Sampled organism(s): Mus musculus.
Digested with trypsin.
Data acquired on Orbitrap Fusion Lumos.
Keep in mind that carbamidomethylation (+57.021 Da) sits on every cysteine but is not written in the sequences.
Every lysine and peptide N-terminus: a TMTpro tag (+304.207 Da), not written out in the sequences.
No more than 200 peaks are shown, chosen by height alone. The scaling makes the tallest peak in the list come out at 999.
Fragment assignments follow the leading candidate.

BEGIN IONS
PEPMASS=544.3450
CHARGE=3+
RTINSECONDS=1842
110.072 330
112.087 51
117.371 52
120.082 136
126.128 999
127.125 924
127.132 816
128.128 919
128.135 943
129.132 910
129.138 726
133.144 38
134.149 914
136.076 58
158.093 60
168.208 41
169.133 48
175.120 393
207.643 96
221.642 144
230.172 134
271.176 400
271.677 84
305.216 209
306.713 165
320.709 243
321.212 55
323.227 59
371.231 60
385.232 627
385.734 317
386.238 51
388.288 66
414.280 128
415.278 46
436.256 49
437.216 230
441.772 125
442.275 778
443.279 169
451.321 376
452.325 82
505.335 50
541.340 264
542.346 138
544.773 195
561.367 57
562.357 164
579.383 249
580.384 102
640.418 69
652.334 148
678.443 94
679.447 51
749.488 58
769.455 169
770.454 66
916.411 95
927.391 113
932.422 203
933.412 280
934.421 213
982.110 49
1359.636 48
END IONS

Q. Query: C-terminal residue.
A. It is lysine (K).

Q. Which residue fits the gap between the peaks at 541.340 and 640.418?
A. For a gap of 99.078, the match is valine (V), with residue mass 99.068.

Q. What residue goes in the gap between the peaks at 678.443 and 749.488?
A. The match is alanine (A): gap 71.045, residue mass 71.037.

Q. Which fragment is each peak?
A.
451.321,y1 +K
579.383,y2 +Q
678.443,y3 +V
749.488,y4 +A
442.275,b1 +H
221.642,b1(2+)
541.340,b2 +V
271.176,b2(2+)
640.418,b3 +V
320.709,b3(2+)
769.455,b4 +E
385.232,b4(2+)
441.772,b5(2+) +L
561.367,y2-18
562.357,y2-17
414.280,a1
110.072,imm H
305.216,tag ion
126.128,reporter
127.125,reporter
127.132,reporter
128.128,reporter
128.135,reporter
129.132,reporter
129.138,reporter
133.144,reporter
134.149,reporter
271.677,b2(2+) M+1
321.212,b3(2+) M+1
385.734,b4(2+) M+1
386.238,b4(2+) M+2
443.279,b1 M+1
452.325,y1 M+1
542.346,b2 M+1
580.384,y2 M+1
679.447,y3 M+1
770.454,b4 M+1

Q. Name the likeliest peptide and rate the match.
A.
- HVVELAVQK (prob. 99%)

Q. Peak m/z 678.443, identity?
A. Assignment for m/z 678.443: y3, i.e. the last 3 residues (VQK), charge 1+.